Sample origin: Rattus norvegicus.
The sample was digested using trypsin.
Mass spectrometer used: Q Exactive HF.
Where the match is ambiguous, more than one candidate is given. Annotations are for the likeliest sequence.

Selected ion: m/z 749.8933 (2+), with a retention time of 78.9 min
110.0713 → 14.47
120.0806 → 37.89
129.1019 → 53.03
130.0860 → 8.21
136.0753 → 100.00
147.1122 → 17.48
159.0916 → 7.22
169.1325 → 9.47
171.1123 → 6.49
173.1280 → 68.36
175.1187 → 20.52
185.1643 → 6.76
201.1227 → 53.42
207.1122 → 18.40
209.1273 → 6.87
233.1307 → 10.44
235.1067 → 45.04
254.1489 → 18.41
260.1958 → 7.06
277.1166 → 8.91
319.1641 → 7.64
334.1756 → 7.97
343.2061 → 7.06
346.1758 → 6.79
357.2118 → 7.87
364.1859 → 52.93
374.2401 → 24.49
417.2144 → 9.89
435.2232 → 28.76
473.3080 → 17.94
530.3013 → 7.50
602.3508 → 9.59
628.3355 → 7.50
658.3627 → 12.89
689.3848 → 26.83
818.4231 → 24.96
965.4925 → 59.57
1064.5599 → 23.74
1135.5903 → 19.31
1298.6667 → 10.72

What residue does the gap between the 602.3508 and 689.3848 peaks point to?
The residue mass of serine (S) is 87.0320, which matches the gap of 87.0340.

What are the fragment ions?
m/z 147.1122: y1 +K
m/z 260.1958: y2 +L
m/z 374.2401: y3 +N
m/z 473.3080: y4 +V
m/z 602.3508: y5 +E
m/z 689.3848: y6 +S
m/z 818.4231: y7 +E
m/z 965.4925: y8 +F
m/z 1064.5599: y9 +V
m/z 1135.5903: y10 +A
m/z 1298.6667: y11 +Y
m/z 201.1227: b2 +SI
m/z 364.1859: b3 +Y
m/z 435.2232: b4 +A
m/z 129.1019: y1-H2O
m/z 130.0860: y1-NH3
m/z 357.2118: y3-NH3
m/z 346.1758: b3-H2O
m/z 417.2144: b4-H2O
m/z 173.1280: a2
m/z 171.1123: int(AV)
m/z 207.1122: int(YA-CO)
m/z 235.1067: int(YA)
m/z 277.1166: int(FE)
m/z 334.1756: int(YAV)
m/z 120.0806: immonium F
m/z 136.0753: immonium Y

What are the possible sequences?
  SIYAVFESEVNLK - almost certain

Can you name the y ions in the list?
y1, y2, y3, y4, y5, y6, y7, y8, y9, y10 and y11.

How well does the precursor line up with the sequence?
Theory gives m/z 749.8930; the error is then +0.4 ppm.

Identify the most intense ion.
The signal at m/z 136.0753 corresponds to immonium Y, namely the immonium ion of tyrosine.